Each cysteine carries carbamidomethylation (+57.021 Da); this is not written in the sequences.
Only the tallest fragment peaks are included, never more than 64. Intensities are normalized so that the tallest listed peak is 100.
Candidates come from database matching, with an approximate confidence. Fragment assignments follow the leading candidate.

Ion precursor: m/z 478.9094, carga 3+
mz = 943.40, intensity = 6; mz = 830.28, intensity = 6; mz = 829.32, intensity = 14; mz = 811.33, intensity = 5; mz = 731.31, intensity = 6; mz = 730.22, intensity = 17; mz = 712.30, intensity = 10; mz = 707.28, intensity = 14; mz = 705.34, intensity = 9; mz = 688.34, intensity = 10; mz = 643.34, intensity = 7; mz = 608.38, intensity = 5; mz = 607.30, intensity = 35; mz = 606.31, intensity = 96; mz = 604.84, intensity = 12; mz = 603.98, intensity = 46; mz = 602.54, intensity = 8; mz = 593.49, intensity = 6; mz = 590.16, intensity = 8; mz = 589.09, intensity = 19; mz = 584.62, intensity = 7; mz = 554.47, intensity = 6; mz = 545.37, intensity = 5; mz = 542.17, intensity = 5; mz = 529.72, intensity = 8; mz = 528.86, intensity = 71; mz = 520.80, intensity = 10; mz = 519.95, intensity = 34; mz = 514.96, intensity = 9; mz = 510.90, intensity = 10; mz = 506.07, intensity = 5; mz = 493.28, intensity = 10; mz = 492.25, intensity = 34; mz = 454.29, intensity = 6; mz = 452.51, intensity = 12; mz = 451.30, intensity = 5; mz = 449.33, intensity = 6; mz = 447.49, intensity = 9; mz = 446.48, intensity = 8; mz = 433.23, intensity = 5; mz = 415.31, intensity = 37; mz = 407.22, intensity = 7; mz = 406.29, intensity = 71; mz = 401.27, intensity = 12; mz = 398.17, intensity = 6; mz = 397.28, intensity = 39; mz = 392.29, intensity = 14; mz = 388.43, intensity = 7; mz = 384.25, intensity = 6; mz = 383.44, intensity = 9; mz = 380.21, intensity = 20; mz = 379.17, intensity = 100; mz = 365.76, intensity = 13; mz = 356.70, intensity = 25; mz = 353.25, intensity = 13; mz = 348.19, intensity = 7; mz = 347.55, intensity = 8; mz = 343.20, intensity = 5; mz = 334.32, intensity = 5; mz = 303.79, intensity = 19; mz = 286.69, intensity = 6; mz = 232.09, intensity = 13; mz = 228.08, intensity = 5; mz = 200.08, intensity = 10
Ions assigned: 379.17 -> y3 | 606.31 -> y5 | 406.29 -> b7-18^2 | 528.86 -> b9^2 | 415.31 -> b7^2 | 607.30 -> y5+i | 492.25 -> y4 | 519.95 -> b9-18^2 | 356.70 -> b6-18^2 | 380.21 -> y3+i | 303.79 -> y5^2 | 730.22 -> b6 | 829.32 -> b7 | 353.25 -> y6^2 | 365.76 -> b6^2 | 232.09 -> y2 | 493.28 -> y4+i | 688.34 -> y6-17 | 712.30 -> b6-18 | 705.34 -> y6 | 447.49 -> y8^2 | 643.34 -> b5 | 830.28 -> b7+i | 731.31 -> b6+i | 943.40 -> b8 | 542.17 -> b4 | 811.33 -> b7-18
Top candidate: FHEQTSVNLFGR
Est. probability: 0.99
Close rivals: none
Mods: none
Theoretical neutral mass: 1433.7052 Da
Precursor error: +0.8 ppm
Explained intensity: 66%
Bond coverage: 7 of 11
Protein match: Flagellum targeting protein kharon1 (TCDM_03483, V5B3K7)
Species: Trypanosoma cruzi
Residues the ladder does not order: F1-Q4, G11-R12

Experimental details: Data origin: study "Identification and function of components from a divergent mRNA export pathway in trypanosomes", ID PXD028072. Sample source (organism): Trypanosoma cruzi Dm28c. Recorded for this sample: strain: Dm28c; genotype: wild type. Peptides were generated by digestion with trypsin. Run on LTQ Orbitrap XL ETD. The fragment scans are low resolution (about ±0.5 m/z).